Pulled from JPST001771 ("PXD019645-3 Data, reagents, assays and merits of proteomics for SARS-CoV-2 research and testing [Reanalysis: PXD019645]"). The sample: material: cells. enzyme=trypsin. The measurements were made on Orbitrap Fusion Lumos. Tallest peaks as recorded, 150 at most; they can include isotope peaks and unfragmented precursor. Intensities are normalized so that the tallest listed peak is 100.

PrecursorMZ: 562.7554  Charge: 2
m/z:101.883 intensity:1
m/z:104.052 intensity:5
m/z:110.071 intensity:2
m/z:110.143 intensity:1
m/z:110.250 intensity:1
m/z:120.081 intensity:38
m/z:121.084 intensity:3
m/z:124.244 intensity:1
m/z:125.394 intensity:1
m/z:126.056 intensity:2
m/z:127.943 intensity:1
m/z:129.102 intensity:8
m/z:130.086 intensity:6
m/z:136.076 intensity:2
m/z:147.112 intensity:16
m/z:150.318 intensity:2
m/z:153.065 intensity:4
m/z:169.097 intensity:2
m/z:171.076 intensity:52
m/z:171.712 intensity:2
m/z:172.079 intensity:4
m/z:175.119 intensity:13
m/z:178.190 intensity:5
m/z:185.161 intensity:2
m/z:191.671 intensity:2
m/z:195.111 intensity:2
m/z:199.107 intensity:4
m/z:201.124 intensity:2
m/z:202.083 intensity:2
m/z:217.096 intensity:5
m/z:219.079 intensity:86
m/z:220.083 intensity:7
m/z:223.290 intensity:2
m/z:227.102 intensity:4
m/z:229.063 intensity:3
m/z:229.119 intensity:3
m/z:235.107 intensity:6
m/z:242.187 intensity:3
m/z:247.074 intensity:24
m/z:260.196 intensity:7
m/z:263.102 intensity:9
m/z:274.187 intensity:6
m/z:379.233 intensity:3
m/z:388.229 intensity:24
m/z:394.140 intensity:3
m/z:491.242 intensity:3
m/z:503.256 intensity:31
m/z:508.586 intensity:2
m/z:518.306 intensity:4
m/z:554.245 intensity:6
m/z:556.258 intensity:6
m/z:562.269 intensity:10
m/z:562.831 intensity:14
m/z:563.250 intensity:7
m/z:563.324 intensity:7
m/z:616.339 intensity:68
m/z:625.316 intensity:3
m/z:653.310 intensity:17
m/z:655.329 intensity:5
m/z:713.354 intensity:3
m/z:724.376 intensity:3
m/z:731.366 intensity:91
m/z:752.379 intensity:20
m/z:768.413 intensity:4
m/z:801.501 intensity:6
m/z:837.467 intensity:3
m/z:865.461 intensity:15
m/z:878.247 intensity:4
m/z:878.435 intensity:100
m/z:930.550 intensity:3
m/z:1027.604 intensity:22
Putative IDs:
  DMFDLDNVR (confident)
Modified residues: none
Chemical formula: C47H73N13O17S
Calculated mass: 1123.4968 Da
Error: -0.5 ppm
Share of listed intensity explained: 63%
Backbone bonds with an ion: 7 of 8
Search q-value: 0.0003
Order not fixed by the main ion series: D1-M2
Fragment ions:
104.052,immonium M
120.081,immonium F
121.084,immonium F+i
175.119,y1
201.124,int(DL-CO)
219.079,a2
220.083,a2+i
229.063,b2-H2O
229.119,int(DL)
235.107,int(FD-CO)
247.074,b2
263.102,int(FD)
274.187,y2
388.229,y3
394.140,b3
503.256,y4
554.245,precursor-NH3²⁺
616.339,y5
713.354,y6-H2O
731.366,y6
878.435,y7